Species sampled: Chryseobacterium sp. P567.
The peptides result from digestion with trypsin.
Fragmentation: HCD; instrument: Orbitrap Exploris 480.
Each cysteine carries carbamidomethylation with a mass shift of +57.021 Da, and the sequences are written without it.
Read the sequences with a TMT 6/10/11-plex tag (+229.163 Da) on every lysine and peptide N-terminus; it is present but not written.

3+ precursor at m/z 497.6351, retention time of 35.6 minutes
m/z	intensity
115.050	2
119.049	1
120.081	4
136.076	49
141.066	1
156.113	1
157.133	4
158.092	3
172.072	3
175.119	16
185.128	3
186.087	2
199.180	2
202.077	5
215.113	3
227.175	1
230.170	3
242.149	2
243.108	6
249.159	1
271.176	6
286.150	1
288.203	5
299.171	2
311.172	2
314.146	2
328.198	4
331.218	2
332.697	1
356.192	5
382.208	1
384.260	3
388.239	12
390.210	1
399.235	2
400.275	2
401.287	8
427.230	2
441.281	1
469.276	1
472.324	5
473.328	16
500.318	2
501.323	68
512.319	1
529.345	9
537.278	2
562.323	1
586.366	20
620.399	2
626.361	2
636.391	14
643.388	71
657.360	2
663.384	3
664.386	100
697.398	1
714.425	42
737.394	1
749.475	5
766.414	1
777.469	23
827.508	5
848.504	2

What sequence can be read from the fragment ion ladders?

A precursor at m/z 497.6351 with charge 3+ means a neutral mass of 1489.883 Da.

y series read C-terminus first; origin at water plus a proton (19.018):
y1 175.119: +156.101 = R
y2 288.203: +113.084 = L/I
y3 401.287: +113.084 = L/I
y4 472.324: +71.037 = A
y5 529.345: +57.021 = G
y6 586.366: +57.021 = G
y7 643.388: +57.022 = G
y8 714.425: +71.037 = A
y9 827.508: +113.083 = L/I
How far from the last y ion to MH+? 663.38 = an unassigned stretch

b fragments, read from the N-terminus, starting with one proton (1.007):
b1 331.218: +330.211 = T with the terminal +229.16
b2 388.239: +57.021 = G
b3 501.323: +113.084 = L/I
b4 664.386: +163.063 = Y
b5 777.469: +113.083 = L/I
b6 848.504: +71.035 = A

matched_peptide = TGIYLAGGGALLR; calculated_mass = 1489.882 Da. The mass differences alone cannot distinguish L from I.

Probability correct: 0.99
Marked peaks: 115.05 -> int. GG, 136.08 -> imm. Y, 157.13 -> int. LA-28, 158.09 -> y1-17, 172.07 -> int. GGG, 175.12 -> y1, 185.13 -> int. LA, 186.09 -> int. AGG, 199.18 -> int. LL-28, 227.18 -> int. LL, 230.17 -> tag ion, 242.15 -> int. LAG, 243.11 -> int. AGGG, 271.18 -> y2-17, 288.20 -> y2, 299.17 -> int. LAGG, 331.22 -> b1, 384.26 -> y3-17, 388.24 -> b2, 401.29 -> y3, 472.32 -> y4, 473.33 -> a3, 501.32 -> b3, 512.32 -> y5-17, 529.35 -> y5, 586.37 -> y6, 626.36 -> y7-17, 636.39 -> a4, 643.39 -> y7, 664.39 -> b4, 697.40 -> y8-17, 714.43 -> y8, 749.48 -> a5, 777.47 -> b5, 827.51 -> y9, 848.50 -> b6